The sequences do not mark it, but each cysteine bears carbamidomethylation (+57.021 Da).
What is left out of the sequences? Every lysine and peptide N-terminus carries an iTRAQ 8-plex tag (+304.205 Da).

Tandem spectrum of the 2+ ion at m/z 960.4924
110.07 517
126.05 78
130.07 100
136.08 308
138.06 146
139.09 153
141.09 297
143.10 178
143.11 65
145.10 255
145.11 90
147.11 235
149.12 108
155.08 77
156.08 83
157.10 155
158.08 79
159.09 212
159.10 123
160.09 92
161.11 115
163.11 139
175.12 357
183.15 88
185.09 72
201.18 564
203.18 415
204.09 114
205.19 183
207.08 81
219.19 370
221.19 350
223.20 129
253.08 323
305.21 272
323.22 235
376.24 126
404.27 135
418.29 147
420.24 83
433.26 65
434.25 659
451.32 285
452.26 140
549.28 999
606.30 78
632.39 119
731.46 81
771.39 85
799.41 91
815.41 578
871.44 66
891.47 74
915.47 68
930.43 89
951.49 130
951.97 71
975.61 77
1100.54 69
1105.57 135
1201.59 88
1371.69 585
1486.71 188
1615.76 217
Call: EN[Deamidated]GLTAVDYFTQTR [almost certain]
Mods: deamidation on N2
Formula: C77[13C]7H130N21[15N]O29
Theoretical neutral mass: 1918.9579 Da
Error: +6.4 ppm
Share of listed intensity explained: 35%
Bond coverage: 9 of 13
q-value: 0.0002
Precursor neutral mass: 1918.970 Da
Ions assigned: {"imm Y": 136.08, "y(1)+": 175.12, "b(1)+": 434.25, "b(2)+": 549.28, "b(3)+": 606.30, "y(6)+": 815.41, "b(6)+": 891.47, "y(7)+": 930.43, "prec-H2O++": 951.49, "prec-NH3++": 951.97, "y(9)+": 1100.54, "b(8)+": 1105.57, "y(10)+": 1201.59, "y(12)+": 1371.69, "y(13)+": 1486.71}

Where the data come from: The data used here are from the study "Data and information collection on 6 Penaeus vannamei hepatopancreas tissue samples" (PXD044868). Source species: Penaeus vannamei. Sample conditions: material: hepatopancreas; treatment: white spot syndrome virus infection; time: 12 h post infection. Proteins were proteolysed with trypsin. MS/MS acquired on Q Exactive HF.